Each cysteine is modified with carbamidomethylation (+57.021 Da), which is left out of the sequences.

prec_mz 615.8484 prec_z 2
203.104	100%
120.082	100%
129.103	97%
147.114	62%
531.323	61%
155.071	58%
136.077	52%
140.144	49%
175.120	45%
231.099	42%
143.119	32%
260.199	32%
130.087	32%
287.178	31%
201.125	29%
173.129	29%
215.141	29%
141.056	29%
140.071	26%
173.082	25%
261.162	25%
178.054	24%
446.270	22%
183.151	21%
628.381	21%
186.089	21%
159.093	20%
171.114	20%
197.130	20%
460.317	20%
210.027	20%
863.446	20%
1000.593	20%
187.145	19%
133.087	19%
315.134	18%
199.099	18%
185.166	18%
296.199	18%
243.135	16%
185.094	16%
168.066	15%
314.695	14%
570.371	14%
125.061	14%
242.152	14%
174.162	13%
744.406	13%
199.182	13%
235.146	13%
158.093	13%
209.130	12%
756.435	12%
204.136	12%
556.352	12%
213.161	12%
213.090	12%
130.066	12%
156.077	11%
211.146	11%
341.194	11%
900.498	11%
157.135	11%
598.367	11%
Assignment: TEGQELITVIK (90%)
Elemental formula: C54H95N13O19
Theoretical neutral mass: 1229.6867 Da
Explained intensity: 24%
Precursor neutral mass: 1229.682 Da
Stretches of unproven order: T1-E2, G3-I7, T8-V9
Fragment assignments:
203.104	100% a2
120.082	100% unknown
129.103	97% y1-H2O
147.114	62% y1
531.323	61% unknown
155.071	58% unknown
136.077	52% unknown
140.144	49% unknown
175.120	45% unknown
231.099	42% b2
143.119	32% unknown
260.199	32% y2
130.087	32% y1-NH3
287.178	31% unknown
201.125	29% unknown
173.129	29% unknown
215.141	29% unknown
141.056	29% unknown
140.071	26% unknown
173.082	25% unknown
261.162	25% unknown
178.054	24% unknown
446.270	22% unknown
183.151	21% unknown
628.381	21% unknown
186.089	21% unknown
159.093	20% unknown
171.114	20% unknown
197.130	20% unknown
460.317	20% y4
210.027	20% unknown
863.446	20% unknown
1000.593	20% unknown
187.145	19% unknown
133.087	19% unknown
315.134	18% unknown
199.099	18% unknown
185.166	18% unknown
296.199	18% unknown
243.135	16% unknown
185.094	16% unknown
168.066	15% unknown
314.695	14% unknown
570.371	14% unknown
125.061	14% unknown
242.152	14% unknown
174.162	13% unknown
744.406	13% unknown
199.182	13% unknown
235.146	13% unknown
158.093	13% unknown
209.130	12% unknown
756.435	12% unknown
204.136	12% unknown
556.352	12% unknown
213.161	12% unknown
213.090	12% b2-H2O
130.066	12% unknown
156.077	11% unknown
211.146	11% unknown
341.194	11% unknown
900.498	11% unknown
157.135	11% unknown
598.367	11% unknown

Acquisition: Taxonomy: Homo sapiens. Proximity-labelling proteomics to find proteins interacting with the Kv1.3 potassium channel in Jurkat T cells. TurboID was fused to the N or C terminus of Kv1.3, or to a C-terminal fusion lacking the PDZ-binding motif, and stably expressed. Biotinylated proteins (streptavidin pull-down) and whole-cell proteomes were compared with untransduced control cells (n=3 per group). Experimental condition: strain: Jurkat clone E6-1; material: cells; medium: RPMI-1640 with 10% FBS. The peptides result from digestion with trypsin. The peptides were measured on Q Exactive. These are deconvoluted peaks, so an ion of higher charge, the precursor included, can appear at its 1+ m/z.